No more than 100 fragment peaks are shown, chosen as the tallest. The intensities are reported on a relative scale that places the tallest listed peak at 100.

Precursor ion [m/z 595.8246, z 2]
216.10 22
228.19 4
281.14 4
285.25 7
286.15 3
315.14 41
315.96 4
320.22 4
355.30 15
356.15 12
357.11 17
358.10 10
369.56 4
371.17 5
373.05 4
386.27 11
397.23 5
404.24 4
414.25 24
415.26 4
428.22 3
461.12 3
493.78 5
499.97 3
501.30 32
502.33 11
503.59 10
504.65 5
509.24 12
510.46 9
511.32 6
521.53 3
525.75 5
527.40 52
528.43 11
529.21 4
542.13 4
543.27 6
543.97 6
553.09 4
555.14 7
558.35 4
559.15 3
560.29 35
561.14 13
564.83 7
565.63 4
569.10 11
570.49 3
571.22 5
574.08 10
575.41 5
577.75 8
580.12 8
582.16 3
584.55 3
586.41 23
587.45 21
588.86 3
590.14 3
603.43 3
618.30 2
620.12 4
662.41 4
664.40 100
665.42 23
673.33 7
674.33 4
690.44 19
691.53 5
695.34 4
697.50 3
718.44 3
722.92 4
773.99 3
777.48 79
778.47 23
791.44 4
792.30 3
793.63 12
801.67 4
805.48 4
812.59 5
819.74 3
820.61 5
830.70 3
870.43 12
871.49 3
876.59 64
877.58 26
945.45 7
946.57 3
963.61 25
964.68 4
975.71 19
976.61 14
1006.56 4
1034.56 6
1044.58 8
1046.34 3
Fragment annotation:
y3+	404.24
y4+	501.30
y5+	664.40
y6+	777.48
y7+	876.59
y8+	975.71
b2+	216.10
b3+	315.14
b4+	414.25
b5+	527.40
b6+	690.44
b9+	1044.58
b4-NH3+	397.23
a4+ or y3-H2O+	386.27
b4+ isotope	415.26
y4+ isotope	502.33
b5+ isotope	528.43
y5+ isotope	665.42
b6+ isotope	691.53
y6+ isotope	778.47
y7+ isotope	877.58
y8+ isotope	976.61
Best candidate: TNVVIYPQEK
Estimated probability: 99%
Modifications: none
Chemical formula: C54H87N13O17
Precursor error: +0.3 ppm
Matched intensity: 54%
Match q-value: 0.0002
Observed mass: 1189.635 Da

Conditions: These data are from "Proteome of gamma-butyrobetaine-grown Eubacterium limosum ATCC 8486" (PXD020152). Taxon: Eubacterium limosum. The digestion used trypsin. The data come from Orbitrap Fusion. Fragment tolerance: 0.5 m/z.